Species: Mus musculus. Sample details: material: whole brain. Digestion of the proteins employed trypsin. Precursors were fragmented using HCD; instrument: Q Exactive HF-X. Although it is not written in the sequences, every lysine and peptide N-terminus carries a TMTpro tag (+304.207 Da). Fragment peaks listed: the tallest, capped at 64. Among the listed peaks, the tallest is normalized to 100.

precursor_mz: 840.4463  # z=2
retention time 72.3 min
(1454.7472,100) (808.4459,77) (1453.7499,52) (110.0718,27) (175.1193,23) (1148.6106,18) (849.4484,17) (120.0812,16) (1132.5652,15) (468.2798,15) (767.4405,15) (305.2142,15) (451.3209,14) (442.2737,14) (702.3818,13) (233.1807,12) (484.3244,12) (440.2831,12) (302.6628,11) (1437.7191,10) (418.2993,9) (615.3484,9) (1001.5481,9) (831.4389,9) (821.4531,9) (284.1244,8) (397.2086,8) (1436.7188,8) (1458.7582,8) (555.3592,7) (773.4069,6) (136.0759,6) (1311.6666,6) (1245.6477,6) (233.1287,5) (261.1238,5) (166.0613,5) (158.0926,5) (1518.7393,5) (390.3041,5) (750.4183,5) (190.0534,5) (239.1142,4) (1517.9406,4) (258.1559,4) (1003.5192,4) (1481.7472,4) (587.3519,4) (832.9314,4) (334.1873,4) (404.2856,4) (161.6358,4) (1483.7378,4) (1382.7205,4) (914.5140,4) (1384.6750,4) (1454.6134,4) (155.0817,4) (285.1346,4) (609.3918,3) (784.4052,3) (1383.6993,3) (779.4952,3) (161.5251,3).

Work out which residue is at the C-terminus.
Arginine (R).

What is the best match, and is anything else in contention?
- YFSFPGELLM(+15.99)R: firm, 99%

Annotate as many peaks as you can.
175.1193 y1; 831.4389 y7; 468.2798 b1; 615.3484 b2; 702.3818 b3; 849.4484 b4; 1003.5192 b6; 1132.5652 b7; 1245.6477 b8; 158.0926 y1-NH3; 258.1559 y2-CH4SO; 484.3244 y4-CH4SO; 767.4405 y7-CH4SO; 914.5140 y8-CH4SO; 1001.5481 y9-CH4SO; 1148.6106 y10-CH4SO; 440.2831 a1; 587.3519 a2; 821.4531 a4; 808.4459 p-CH4SO(2+); 284.1244 int. PGE; 397.2086 int. PGEL; 120.0812 imm. F; 136.0759 imm. Y; 305.2142 intact tag